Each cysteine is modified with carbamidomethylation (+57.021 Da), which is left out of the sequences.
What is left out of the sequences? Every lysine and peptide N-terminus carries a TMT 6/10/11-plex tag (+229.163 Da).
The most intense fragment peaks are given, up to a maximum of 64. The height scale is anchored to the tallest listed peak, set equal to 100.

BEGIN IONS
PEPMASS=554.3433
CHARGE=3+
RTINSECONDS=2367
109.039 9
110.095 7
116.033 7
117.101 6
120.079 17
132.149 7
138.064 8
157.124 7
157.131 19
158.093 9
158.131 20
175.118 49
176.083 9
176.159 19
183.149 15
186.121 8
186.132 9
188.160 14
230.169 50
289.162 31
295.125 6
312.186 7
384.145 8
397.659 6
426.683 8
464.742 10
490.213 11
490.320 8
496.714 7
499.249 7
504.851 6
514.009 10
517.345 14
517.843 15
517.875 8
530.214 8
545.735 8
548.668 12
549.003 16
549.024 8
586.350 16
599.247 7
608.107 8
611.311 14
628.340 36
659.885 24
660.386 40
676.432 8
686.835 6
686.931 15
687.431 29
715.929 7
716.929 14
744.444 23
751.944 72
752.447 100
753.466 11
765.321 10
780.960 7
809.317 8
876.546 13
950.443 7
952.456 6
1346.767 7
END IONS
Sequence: IFSVKPLENR
Confidence: 0.99
Modified residues: only the fixed ones
Elemental formula: C71[13C]8H131N17[15N]2O19
Precursor error: +0.2 ppm
Explained intensity: 33%
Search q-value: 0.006
From protein: Dolichyl-diphosphooligosaccharide-protein glycosyltransferase (HaLaN_28650, A0A6A0AB94)
Position in protein: 58-67
Neutral mass: 1660.008 Da
Annotated peaks:
y1	175.12
y2	289.16
y5	628.34
y8^2	586.35
y9^2	659.89
b2	490.32
b5^2	517.35
b8^2	686.93
y1-17	158.09
y5-17	611.31
prec-17^3	548.67
Imm-F	120.08
cleaved tag	230.17
b5^2 isotope	517.84
prec-17^3 isotope	549.00

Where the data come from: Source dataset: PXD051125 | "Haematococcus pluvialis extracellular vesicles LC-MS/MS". The sample: organism: Haematococcus pluvialis; material: extracellular vesicles from culture medium; treatment: high light (350 µmol/m2/s) and sodium acetate (45 mM) stress; extract: exosome protein extraction kit, tryptic peptides; method: TMT labelling, HPLC fractionation, LC-MS/MS. Digestion was done with trypsin.